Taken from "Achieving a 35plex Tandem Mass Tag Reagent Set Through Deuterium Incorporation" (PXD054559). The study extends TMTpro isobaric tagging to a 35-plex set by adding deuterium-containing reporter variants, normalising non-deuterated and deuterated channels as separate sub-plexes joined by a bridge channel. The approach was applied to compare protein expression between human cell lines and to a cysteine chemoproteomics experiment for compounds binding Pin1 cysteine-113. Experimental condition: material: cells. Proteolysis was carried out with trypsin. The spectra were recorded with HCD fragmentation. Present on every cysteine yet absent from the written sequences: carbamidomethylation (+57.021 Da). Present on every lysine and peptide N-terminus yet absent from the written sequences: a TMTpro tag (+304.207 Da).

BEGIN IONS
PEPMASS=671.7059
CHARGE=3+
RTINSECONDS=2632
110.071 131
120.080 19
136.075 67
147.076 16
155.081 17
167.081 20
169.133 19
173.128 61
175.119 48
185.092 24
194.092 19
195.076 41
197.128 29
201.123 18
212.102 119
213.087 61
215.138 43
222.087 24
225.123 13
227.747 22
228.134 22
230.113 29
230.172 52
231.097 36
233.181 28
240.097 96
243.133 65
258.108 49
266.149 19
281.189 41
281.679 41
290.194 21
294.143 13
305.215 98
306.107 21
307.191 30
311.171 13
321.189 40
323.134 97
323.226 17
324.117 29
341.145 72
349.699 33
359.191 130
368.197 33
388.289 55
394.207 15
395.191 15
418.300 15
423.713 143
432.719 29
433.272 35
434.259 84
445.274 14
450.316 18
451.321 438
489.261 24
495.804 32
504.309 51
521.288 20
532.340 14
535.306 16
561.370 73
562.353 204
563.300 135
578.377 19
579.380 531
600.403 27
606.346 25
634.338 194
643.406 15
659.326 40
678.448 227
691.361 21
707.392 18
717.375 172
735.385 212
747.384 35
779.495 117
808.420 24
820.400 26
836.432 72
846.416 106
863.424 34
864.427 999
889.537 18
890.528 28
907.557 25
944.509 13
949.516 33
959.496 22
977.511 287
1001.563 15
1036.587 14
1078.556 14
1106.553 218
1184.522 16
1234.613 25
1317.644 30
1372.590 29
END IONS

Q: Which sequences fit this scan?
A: EEATEIEQTVQK
Conf.: 99%

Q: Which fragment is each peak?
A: 173.128 [int TV-CO] | 201.123 [int TV] | 212.102 [int QT-H2O] | 213.087 [int TE-H2O] | 215.138 [int EI-CO] | 225.123 [int EI-H2O] | 228.134 [int VQ] | 230.113 [int QT] | 231.097 [int TE] | 240.097 [int EQ-H2O] | 243.133 [int EI] | 258.108 [int EQ] | 281.679 [y2-NH3 2+] | 290.194 [y2 2+] | 305.215 [cleaved tag] | 434.259 [b1] | 445.274 [y5-H2O 2+] | 451.321 [y1] | 535.306 [a2] | 561.370 [y2-H2O] | 562.353 [y2-NH3] | 563.300 [b2] | 579.380 [y2] | 606.346 [a3] | 634.338 [b3] | 678.448 [y3] | 707.392 [a4] | 717.375 [b4-H2O] | 735.385 [b4] | 779.495 [y4] | 836.432 [a5] | 846.416 [b5-H2O] | 864.427 [b5] | 889.537 [y5-H2O] | 890.528 [y5-NH3] | 907.557 [y5] | 949.516 [a6] | 959.496 [b6-H2O] | 977.511 [b6] | 1036.587 [y6] | 1078.556 [a7] | 1106.553 [b7] | 1234.613 [b8] | 1317.644 [b9-H2O]

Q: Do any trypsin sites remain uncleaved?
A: Missed cleavages: none.

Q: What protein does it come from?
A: DNA polymerase lambda (POLL, Q9UGP5), residues 390 to 401.

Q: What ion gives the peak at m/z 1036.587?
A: The annotation at m/z 1036.587 is y6, which stands for the last 6 residues (EQTVQK), charge 1+.

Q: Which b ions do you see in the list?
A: b1, b2, b3, b4, b5, b6, b7 and b8.